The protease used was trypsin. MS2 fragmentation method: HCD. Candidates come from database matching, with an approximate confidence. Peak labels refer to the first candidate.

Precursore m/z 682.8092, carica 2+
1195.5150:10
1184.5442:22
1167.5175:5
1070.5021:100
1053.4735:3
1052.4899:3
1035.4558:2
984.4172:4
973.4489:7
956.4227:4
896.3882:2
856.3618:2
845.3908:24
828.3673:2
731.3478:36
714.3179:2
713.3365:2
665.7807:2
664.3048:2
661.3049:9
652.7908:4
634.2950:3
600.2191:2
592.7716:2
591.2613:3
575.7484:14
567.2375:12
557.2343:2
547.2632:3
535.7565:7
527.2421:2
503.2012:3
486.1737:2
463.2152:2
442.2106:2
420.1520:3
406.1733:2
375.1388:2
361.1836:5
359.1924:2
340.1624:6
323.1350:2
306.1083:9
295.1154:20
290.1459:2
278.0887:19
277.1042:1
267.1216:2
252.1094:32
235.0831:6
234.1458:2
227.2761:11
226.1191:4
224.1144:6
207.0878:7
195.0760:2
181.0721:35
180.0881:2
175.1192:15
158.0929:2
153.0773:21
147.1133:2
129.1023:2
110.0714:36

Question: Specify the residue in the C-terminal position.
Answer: Arginine (R)

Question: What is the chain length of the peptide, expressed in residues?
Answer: Length: 11 residues.

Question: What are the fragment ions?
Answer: 175.1192 = y1 +R, 290.1459 = y2 +D, 361.1836 = y3 +A, 547.2632 = y4 +W, 634.2950 = y5 +S, 731.3478 = y6 +P, 845.3908 = y7 +N, 973.4489 = y8 +Q, 1070.5021 = y9 +P, 535.7565 = y9²⁺, 1184.5442 = y10 +N, 592.7716 = y10²⁺, 181.0721 = b1 +[+43.0058]-H, 295.1154 = b2 +N, 158.0929 = y1-NH3, 713.3365 = y6-H2O, 714.3179 = y6-NH3, 828.3673 = y7-NH3, 956.4227 = y8-NH3, 1052.4899 = y9-H2O, 1053.4735 = y9-NH3, 527.2421 = y9-NH3²⁺, 1167.5175 = y10-NH3, 277.1042 = b2-H2O, 278.0887 = b2-NH3, 375.1388 = b3-NH3, 503.2012 = b4-NH3, 153.0773 = a1, 267.1216 = a2, 226.1191 = internal PQ, 340.1624 = internal NPQ, 442.2106 = internal PSWA, 557.2343 = internal PSWAD, 110.0714 = Imm-H

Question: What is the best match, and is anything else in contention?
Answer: [+43.0058]-HNPQNPSWADR (confidence 0.90)

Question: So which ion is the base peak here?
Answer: The peak at m/z 1070.5021 comes from y9, that is, the last 9 residues (PQNPSWADR), charge 1+.